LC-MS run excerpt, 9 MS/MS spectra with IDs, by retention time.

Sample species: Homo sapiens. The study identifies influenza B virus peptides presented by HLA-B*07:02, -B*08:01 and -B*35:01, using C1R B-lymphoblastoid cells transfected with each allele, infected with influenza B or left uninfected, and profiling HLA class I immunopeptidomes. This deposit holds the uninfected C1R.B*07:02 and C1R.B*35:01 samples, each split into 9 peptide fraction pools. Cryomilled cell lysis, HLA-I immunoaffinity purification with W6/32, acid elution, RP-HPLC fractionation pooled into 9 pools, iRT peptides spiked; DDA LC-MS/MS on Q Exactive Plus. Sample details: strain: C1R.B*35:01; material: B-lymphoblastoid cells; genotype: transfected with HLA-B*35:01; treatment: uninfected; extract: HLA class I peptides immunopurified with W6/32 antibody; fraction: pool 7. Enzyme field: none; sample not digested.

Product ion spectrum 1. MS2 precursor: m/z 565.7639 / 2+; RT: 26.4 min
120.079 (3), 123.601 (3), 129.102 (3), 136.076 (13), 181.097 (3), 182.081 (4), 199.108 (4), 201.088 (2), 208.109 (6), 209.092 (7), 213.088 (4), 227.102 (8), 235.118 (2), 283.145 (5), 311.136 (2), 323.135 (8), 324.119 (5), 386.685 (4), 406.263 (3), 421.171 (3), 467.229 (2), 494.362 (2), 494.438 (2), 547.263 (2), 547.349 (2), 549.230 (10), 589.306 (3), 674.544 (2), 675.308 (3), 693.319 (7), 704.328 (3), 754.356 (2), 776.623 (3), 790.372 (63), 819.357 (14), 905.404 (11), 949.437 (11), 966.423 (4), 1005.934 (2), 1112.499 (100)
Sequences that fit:
  QPDPEPREY	99%
Molecular formula: C49H71N13O18
Precursor error: +8.2 ppm
Ion assignments: imm(Y) at 136.08, y1 at 182.08, int PE-CO at 199.11, b2-H2O at 208.11, b2-NH3 at 209.09, int PD at 213.09, int PE at 227.10, b3-H2O at 323.14, b3-NH3 at 324.12, y6-H2O(2+) at 386.69, b4-NH3 at 421.17, y3 at 467.23, b5-H2O at 549.23, y5-H2O at 675.31, y5 at 693.32, y6 at 790.37, y7 at 905.40, b8 at 949.44

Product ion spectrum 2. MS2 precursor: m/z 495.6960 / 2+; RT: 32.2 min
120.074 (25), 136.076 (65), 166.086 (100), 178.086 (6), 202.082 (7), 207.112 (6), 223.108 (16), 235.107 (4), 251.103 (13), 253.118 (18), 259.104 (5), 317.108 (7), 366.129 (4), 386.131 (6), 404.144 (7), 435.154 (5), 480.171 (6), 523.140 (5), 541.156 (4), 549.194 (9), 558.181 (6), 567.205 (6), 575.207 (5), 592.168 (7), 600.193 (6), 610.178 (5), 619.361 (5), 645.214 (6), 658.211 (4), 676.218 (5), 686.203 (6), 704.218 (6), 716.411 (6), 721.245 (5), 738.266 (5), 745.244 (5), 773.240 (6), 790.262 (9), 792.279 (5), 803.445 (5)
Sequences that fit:
  YSDNSNGSF	99%
Molecular formula: C41H55N11O18
Precursor error: +4.8 ppm
Ion assignments: imm(Y) at 136.08, y1 at 166.09, int NS at 202.08, a2 at 223.11, y2-H2O at 235.11, b2 at 251.10, y2 at 253.12, int SNG at 259.10, int SDN at 317.11, b3 at 366.13, b4 at 480.17, b5-H2O at 549.19, b5 at 567.21, b7-NH3 at 721.25, b7 at 738.27

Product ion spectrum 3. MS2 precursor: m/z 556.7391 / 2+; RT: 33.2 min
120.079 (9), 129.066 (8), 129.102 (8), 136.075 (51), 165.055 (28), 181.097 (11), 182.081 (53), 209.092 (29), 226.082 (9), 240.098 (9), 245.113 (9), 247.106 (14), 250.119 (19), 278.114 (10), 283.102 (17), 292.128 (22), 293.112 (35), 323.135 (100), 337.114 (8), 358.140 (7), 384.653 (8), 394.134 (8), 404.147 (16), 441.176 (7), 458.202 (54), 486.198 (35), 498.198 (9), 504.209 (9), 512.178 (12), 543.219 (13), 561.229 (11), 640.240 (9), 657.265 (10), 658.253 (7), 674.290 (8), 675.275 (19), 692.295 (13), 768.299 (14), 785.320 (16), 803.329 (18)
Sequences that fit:
  EPNYGNQQY	99%
Molecular formula: C48H65N13O18
Precursor error: +5.9 ppm
Ion assignments: imm(Y) at 136.08, y1 at 182.08, b2-H2O at 209.09, int NY-CO at 250.12, int NY at 278.11, y2-H2O at 292.13, y2-NH3 at 293.11, b3-H2O at 323.14, b4-H2O at 486.20, b4 at 504.21, b5-H2O at 543.22, b5 at 561.23, b6-H2O at 657.27, b6-NH3 at 658.25, int PNYGNQ at 674.29, b6 at 675.28, b7-H2O at 785.32, b7 at 803.33

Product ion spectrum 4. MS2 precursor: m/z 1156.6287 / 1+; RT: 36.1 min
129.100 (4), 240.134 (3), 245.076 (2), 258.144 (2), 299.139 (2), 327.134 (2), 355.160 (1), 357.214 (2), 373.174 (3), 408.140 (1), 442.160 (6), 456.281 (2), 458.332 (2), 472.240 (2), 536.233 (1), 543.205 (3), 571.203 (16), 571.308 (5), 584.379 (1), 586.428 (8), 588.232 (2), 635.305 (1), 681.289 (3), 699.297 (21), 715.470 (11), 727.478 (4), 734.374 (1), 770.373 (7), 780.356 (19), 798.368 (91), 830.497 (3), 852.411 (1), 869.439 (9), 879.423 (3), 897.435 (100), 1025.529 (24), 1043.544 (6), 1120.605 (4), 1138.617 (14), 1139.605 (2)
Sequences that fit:
  YYDEKVVKL	99%
Molecular formula: C55H85N11O16
Precursor error: +3.3 ppm
Ion assignments: int EK-H2O at 240.13, int DE at 245.08, int EK at 258.14, a2 at 299.14, b2 at 327.13, int DEK-H2O at 355.16, int EKV at 357.21, int DEK at 373.17, int YDE at 408.14, b3 at 442.16, int EKVV at 456.28, y4 at 458.33, int DEKV at 472.24, int YDEK at 536.23, a4 at 543.21, b4 at 571.20, y5 at 586.43, b5-H2O at 681.29, b5 at 699.30, y6 at 715.47, a6 at 770.37, b6-H2O at 780.36, b6 at 798.37, y7 at 830.50, a7 at 869.44, b7-H2O at 879.42, b7 at 897.44, b8 at 1025.53, p-H2O at 1138.62, p-NH3 at 1139.61

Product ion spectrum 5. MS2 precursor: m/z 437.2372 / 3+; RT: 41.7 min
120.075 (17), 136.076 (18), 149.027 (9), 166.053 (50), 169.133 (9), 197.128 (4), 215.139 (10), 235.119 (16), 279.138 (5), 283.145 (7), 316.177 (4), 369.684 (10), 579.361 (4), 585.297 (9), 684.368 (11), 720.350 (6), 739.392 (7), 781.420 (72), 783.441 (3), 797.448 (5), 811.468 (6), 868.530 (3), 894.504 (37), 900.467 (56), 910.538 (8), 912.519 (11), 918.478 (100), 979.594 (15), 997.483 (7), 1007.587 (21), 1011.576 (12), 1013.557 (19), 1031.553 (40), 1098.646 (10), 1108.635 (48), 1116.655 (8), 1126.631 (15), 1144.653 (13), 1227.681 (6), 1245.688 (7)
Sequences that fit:
  HPVAERLDILM[Oxidation]	90%
Molecular formula: C57H96N16O17S
Precursor error: +2.9 ppm
Ion assignments: y1 at 166.05, int PV-CO at 169.13, int PV at 197.13, y2-CH4SO at 215.14, b2 at 235.12, y2 at 279.14, b3-H2O at 316.18, b8-H2O at 900.47, y8-CH4SO at 912.52, b8 at 918.48, y9-CH4SO at 1011.58, b9-H2O at 1013.56, b9 at 1031.55, y10-CH4SO at 1108.64, a10 at 1116.66, b10-H2O at 1126.63, b10 at 1144.65

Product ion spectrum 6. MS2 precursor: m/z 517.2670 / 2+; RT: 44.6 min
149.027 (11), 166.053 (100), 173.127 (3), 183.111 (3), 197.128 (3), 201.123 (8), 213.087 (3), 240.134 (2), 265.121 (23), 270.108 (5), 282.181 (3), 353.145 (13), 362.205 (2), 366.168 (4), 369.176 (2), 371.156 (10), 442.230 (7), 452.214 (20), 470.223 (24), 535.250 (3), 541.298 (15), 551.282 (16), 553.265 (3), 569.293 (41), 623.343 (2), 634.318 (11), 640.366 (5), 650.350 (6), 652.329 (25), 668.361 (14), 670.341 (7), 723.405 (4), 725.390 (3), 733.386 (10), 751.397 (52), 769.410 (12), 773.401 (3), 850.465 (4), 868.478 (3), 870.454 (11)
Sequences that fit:
  VPDGTVVTVM[Oxidation]	95%
  PVDGTVVTVM[Oxidation]	5%
The order of two neighbouring residues is in doubt.
Molecular formula: C44H76N10O16S
Precursor error: +3.2 ppm
Ion assignments (first sequence): y1 at 166.05, b2 at 197.13, y2-CH4SO at 201.12, int PD at 213.09, y2 at 265.12, int PDG at 270.11, y3 at 366.17, b4 at 369.18, int PDGT at 371.16, a5 at 442.23, b5-H2O at 452.21, b5 at 470.22, a6 at 541.30, b6-H2O at 551.28, b6 at 569.29, a7 at 640.37, b7-H2O at 650.35, b7 at 668.36, b8-H2O at 751.40, b8 at 769.41, y8-CH4SO at 773.40, b9-H2O at 850.47, b9 at 868.48, y9-CH4SO at 870.45

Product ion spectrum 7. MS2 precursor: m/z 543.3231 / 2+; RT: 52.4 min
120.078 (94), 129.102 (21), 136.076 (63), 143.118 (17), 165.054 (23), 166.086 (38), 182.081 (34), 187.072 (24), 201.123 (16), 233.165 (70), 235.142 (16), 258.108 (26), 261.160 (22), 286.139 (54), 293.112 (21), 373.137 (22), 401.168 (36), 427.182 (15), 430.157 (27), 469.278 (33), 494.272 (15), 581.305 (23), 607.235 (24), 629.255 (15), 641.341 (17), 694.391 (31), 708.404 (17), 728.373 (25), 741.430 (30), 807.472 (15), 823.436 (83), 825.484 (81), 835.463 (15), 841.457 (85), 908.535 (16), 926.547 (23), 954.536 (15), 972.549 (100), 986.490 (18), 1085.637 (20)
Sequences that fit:
  IFDKIHSLL	99%
Molecular formula: C52H84N12O13
Precursor error: +3.3 ppm
Ion assignments: int SL at 201.12, a2 at 233.17, y4(2+) at 235.14, b2 at 261.16, y4 at 469.28, int DKIH at 494.27, y7-H2O at 807.47, y7 at 825.48, b7 at 841.46, a8 at 926.55, b8 at 954.54, y8 at 972.55, p at 1085.64

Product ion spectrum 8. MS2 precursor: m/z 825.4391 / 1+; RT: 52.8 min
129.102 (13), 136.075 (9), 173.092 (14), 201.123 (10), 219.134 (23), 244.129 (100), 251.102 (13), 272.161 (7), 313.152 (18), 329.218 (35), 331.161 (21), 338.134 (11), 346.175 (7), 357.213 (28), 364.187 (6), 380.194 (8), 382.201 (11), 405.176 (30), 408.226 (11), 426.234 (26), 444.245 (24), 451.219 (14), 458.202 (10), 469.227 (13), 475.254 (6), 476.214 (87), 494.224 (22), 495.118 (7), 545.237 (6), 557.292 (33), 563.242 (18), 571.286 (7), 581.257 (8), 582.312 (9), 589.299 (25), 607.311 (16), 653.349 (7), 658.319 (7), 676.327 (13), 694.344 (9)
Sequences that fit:
  TAAISYSL	98%
Molecular formula: C37H60N8O13
Precursor error: +4.7 ppm
Ion assignments: imm(Y) at 136.08, b2 at 173.09, y2-H2O at 201.12, y2 at 219.13, b3 at 244.13, int SY at 251.10, int AIS at 272.16, a4 at 329.22, int SYS at 338.13, b4 at 357.21, y3-H2O at 364.19, y3 at 382.20, b5-H2O at 426.23, b5 at 444.25, y4-H2O at 451.22, y4 at 469.23, y5 at 582.31, b6-H2O at 589.30, b6 at 607.31, y6 at 653.35, b7-H2O at 676.33, b7 at 694.34

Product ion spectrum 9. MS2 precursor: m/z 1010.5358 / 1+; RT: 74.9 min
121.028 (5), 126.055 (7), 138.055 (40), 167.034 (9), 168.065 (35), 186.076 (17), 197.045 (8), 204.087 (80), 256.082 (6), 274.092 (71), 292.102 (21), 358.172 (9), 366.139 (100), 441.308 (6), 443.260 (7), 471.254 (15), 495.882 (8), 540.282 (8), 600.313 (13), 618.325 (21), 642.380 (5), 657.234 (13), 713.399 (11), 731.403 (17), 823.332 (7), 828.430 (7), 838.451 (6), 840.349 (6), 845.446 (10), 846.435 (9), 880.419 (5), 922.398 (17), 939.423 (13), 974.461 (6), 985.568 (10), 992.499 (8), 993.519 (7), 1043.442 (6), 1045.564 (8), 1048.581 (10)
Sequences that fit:
  TAQGIFLNF	99%
Molecular formula: C48H71N11O13
Precursor error: +5.2 ppm
Ion assignments: b4 at 358.17, a5 at 443.26, b5 at 471.25, y4 at 540.28, b6-H2O at 600.31, b6 at 618.33, b7-H2O at 713.40, b7 at 731.40, b8-NH3 at 828.43, y7 at 838.45, b8 at 845.45, p-NH3 at 993.52